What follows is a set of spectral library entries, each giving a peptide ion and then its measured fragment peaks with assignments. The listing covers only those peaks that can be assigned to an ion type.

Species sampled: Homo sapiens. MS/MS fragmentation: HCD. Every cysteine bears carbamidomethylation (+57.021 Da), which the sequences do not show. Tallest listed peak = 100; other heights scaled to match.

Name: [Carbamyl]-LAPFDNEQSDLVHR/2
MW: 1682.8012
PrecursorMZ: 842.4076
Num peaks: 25
120.081 42 immonium F
129.103 68 a1
157.097 100 b1
175.119 86 y1
217.133 94 PF-28 internal
228.134 21 b2
245.129 23 PF internal
312.177 93 y2
360.156 65 PFD internal
411.245 33 y3
524.327 90 y4
549.275 13 y9(2+)
639.362 21 y5
680.318 19 y11(2+)
720.334 16 y12-17(2+)
726.389 44 y6
728.842 73 y12(2+)
755.850 13 y13-17(2+)
854.439 69 y7
983.493 15 y8
1097.534 65 y9
1195.543 20 y10-17
1212.558 99 y10
1359.632 41 y11
1456.679 45 y12
Est. probability: 99%

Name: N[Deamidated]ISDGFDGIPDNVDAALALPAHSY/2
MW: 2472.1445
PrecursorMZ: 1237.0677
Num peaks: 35
201.123 5 a2
229.117 3 b2
306.155 4 PAH internal
320.122 4 DGF internal
393.187 3 PAHS internal
406.171 8 y3
426.196 4 PDNV internal
435.151 3 DGFD internal
488.199 5 b5
541.222 4 PDNVD internal
556.251 7 y5-18
574.261 40 y5
607.270 3 a6
612.260 3 PDNVDA internal
617.254 3 b6-18
635.266 4 b6
687.346 16 y6
732.281 3 b7-18
758.381 9 y7
777.376 3 y15(2+)
789.298 8 b8-18
807.313 15 b8
871.468 7 y8
892.406 4 a9
902.382 5 b9-18
920.398 6 b9
942.500 4 y9
1013.541 8 y10
1128.565 8 y11
1341.670 5 y13
1535.757 7 y15-18
1536.730 4 y15-17
1553.757 100 y15
1723.867 6 y17
1838.885 4 y18
Est. probability: 90%

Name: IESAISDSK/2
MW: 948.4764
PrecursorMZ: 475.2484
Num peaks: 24
129.103 18 y1-18
130.088 2 y1-17
147.114 8 y1
173.130 12 IS-28 internal
201.125 4 IS internal
215.141 38 a2
216.136 17 y2-18
225.125 13 b2-18
234.147 100 y2
243.136 20 b2
272.163 2 SAI internal
288.122 1 ESA internal
312.160 5 b3-18
345.178 9 y7-18(2+)
349.174 4 y3
383.195 1 b4-18
436.209 14 y4
466.243 2 precursor-18(2+)
549.294 9 y5
620.328 5 y6
689.351 5 y7-18
707.364 63 y7
818.397 6 y8-18
836.405 20 y8
Est. probability: 99%

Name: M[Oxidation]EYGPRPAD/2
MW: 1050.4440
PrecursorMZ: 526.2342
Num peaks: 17
136.077 17 immonium Y
169.098 4 PA internal
213.089 4 b2-64
249.093 27 a2
259.077 16 b2-18
277.088 36 b2
302.140 16 y3
376.153 10 b3-64
422.142 4 b3-18
440.153 21 b3
494.234 35 precursor-64(2+)
517.721 12 precursor-17(2+)
555.294 42 y5
612.315 100 y6
775.380 92 y7
886.414 4 y8-18
904.433 17 y8
Est. probability: 99%

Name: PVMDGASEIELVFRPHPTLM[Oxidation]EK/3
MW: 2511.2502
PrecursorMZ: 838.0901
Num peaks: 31
110.071 3 immonium H
120.081 4 immonium F
129.102 5 y1-18
147.113 3 y1
169.134 100 a2
197.128 71 b2
215.138 3 TL internal
328.170 5 b3
423.192 3 y3
443.195 20 b4
571.251 4 b6
734.375 14 y6
742.414 3 y12(2+)
806.930 5 y13(2+)
816.759 5 precursor-64(3+)
863.468 4 y14(2+)
927.990 4 y15(2+)
968.487 4 y8
971.503 16 y16(2+)
972.009 22 y16(2+)+i
1003.536 14 y18-64(2+)
1007.019 4 y17(2+)
1035.542 16 y18(2+)
1036.042 30 y18(2+)+i
1093.051 31 y19(2+)
1126.575 31 y20-64(2+)
1150.075 5 y20-17(2+)
1158.575 73 y20(2+)
1176.099 3 y21-64(2+)
1199.594 3 y21-17(2+)
1208.104 14 y21(2+)
Est. probability: 99%